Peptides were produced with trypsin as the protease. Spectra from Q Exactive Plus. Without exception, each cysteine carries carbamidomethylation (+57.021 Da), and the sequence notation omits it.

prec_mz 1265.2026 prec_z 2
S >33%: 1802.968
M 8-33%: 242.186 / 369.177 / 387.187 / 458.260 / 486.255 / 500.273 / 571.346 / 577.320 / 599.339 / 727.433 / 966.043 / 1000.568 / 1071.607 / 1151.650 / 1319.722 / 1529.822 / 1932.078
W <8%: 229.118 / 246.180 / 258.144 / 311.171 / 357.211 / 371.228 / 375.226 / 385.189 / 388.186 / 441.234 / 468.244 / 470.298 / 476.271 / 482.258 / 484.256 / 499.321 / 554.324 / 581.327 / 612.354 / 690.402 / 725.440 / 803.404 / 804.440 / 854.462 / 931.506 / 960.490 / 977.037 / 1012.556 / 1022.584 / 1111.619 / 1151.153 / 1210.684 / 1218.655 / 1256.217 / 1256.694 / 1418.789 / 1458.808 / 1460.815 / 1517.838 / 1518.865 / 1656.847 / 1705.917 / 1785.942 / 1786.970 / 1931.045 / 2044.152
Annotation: 229.118 (b2); 242.186 (internal-LK); 246.180 (y2); 258.144 (internal-TGV); 311.171 (internal-PVN); 357.211 (y3-H2O); 369.177 (b4-H2O); 371.228 (internal-TGVL); 375.226 (y3); 385.189 (internal-PGMV); 387.187 (b4); 458.260 (y4-H2O); 468.244 (b5-H2O); 476.271 (y4); 484.256 (internal-PGMVV); 486.255 (b5); 571.346 (a6); 577.320 (y5); 581.327 (b6-H2O); 599.339 (b6); 690.402 (y6); 727.433 (b7); 804.440 (y7); 966.043 (y18²⁺); 977.037 (b19²⁺); 1000.568 (y9); 1012.556 (b10); 1022.584 (y19²⁺); 1071.607 (y10); 1111.619 (b11); 1151.153 (y22²⁺); 1151.650 (y22²⁺ 13C); 1210.684 (b12); 1256.694 (precursor-NH3²⁺); 1319.722 (y12); 1418.789 (y13); 1458.808 (b14); 1517.838 (y14); 1529.822 (b15); 1705.917 (y16); 1785.942 (y17-NH3); 1802.968 (y17); 1931.045 (y18); 2044.152 (y19)
ID: VETGVLKPGMVVTFAPVNLTTEVK
Posterior probability: 99%
Theoretical neutral mass: 2528.3924 Da
Mass error: -0.7 ppm
Explained intensity: 87%
Cleavages seen: 17 of 23
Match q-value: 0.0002
Observed mass: 2528.391 Da